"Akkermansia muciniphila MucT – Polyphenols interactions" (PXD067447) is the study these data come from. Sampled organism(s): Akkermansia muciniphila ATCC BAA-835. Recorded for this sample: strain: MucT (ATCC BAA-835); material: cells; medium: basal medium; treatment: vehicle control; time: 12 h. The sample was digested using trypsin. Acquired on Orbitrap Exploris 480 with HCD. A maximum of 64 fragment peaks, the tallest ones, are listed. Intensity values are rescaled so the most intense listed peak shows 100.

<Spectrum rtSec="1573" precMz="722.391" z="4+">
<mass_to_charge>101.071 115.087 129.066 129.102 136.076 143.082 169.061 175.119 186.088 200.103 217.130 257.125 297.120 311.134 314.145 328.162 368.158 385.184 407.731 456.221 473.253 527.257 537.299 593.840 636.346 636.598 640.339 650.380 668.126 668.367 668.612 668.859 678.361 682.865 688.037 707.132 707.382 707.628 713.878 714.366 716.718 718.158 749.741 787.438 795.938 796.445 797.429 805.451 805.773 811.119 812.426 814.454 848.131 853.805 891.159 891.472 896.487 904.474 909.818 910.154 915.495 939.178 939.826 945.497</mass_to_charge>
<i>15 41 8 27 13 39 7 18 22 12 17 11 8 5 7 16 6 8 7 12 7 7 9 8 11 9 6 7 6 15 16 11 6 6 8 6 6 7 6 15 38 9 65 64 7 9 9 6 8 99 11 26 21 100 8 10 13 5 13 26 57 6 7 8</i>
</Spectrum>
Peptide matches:
  AAGQQAIVSNREAGYALIKMPSGEIRR (0.99)
Calculated mass: 2885.5294 Da; Matched intensity: 71%; Protein match: Large ribosomal subunit protein uL2 (rplB, B2UMT7); Residues: 157-183; Measured neutral mass: 2885.535 Da; Residues whose order the peaks leave open: S9-A13, G14-A16, P21-R26
Matched peaks: y23³⁺ at 853.805, y22³⁺ at 811.119, y20³⁺ at 749.741, y21³⁺ at 787.438, y25³⁺ at 915.495, a2 at 115.087, b2 at 143.082, y19³⁺ at 716.718, y7 at 814.454, internal GQ at 186.088, y1 at 175.119, b4 at 328.162, Imm-Q at 101.071, Imm-Y at 136.076, y24³⁺ at 896.487, b3 at 200.103, b5 at 456.221, internal QQ at 257.125, y9²⁺ at 537.299, y7-NH3 at 797.429, y7-H2O at 796.445, internal AGQQ at 385.184, y8 at 945.497, y10²⁺ at 593.840, internal AG at 129.066, y8²⁺ at 473.253, y7²⁺ at 407.731, y14²⁺ at 795.938, b6 at 527.257, y11²⁺ at 650.380, internal GQQ at 314.145, b7 at 640.339, y26³⁺ at 939.178, b4-NH3 at 311.134